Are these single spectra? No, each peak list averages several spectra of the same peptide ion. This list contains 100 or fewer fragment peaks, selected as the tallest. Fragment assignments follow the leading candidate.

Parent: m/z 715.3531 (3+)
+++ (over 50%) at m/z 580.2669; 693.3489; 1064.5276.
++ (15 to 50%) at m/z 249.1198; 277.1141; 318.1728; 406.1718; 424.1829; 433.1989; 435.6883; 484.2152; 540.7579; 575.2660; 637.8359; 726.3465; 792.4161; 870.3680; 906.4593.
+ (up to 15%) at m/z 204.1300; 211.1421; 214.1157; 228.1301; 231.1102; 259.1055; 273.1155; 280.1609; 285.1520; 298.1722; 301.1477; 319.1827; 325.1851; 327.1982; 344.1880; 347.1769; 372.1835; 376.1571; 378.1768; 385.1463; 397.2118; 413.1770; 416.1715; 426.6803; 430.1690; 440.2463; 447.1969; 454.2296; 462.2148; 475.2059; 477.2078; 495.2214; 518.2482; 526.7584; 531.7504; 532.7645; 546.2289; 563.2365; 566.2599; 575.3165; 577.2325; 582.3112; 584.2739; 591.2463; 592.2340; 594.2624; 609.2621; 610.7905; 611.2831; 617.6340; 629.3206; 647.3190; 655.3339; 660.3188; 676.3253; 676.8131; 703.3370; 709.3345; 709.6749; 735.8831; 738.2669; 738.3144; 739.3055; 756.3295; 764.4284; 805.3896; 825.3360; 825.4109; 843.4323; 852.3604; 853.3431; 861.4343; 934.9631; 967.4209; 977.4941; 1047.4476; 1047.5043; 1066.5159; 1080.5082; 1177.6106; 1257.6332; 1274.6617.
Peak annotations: y2 204.1300 | int. PL 211.1421 | int. NV 214.1157 | a2 249.1198 | b2-H2O 259.1055 | int. SAN 273.1155 | b2 277.1141 | int. PLS-H2O 280.1609 | int. ANV 285.1520 | int. PLS 298.1722 | y3-NH3 301.1477 | y3 318.1728 | int. NPL 325.1851 | int. NVI 327.1982 | y6++ 347.1769 | int. SANV 372.1835 | int. NFN 376.1571 | b3-H2O 406.1718 | y4-NH3 416.1715 | b3 424.1829 | y4 433.1989 | int. ANFN 447.1969 | b4-H2O 477.2078 | b4 495.2214 | y10++ 532.7645 | y5-NH3 563.2365 | y5 580.2669 | int. PLSANV 582.3112 | b5-H2O 591.2463 | b5-NH3 592.2340 | b5 609.2621 | y12-NH3++ 629.3206 | y12++ 637.8359 | y6-NH3 676.3253 | y6 693.3489 | prec-H2O+++ 709.3345 | prec-NH3+++ 709.6749 | b6-H2O 738.3144 | b6-NH3 739.3055 | b6 756.3295 | y7 792.4161 | y15++ 825.4109 | b7-H2O 852.3604 | b7-NH3 853.3431 | b7 870.3680 | y8 906.4593 | b8 967.4209 | y9 977.4941 | y10-NH3 1047.5043 | y10 1064.5276 | b9 1080.5082 | y11 1177.6106 | y12-NH3 1257.6332 | y12 1274.6617
Match: EFFANFNPLSANVIFDNGK
Posterior probability: 0.99
Share of listed intensity explained: 70%; Cleavages seen: 16 of 18; Residues the ladder does not order: E1-F2, G18-K19

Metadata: The sample analysed here came from Zea mays. Tandem mass spectra were obtained by CID.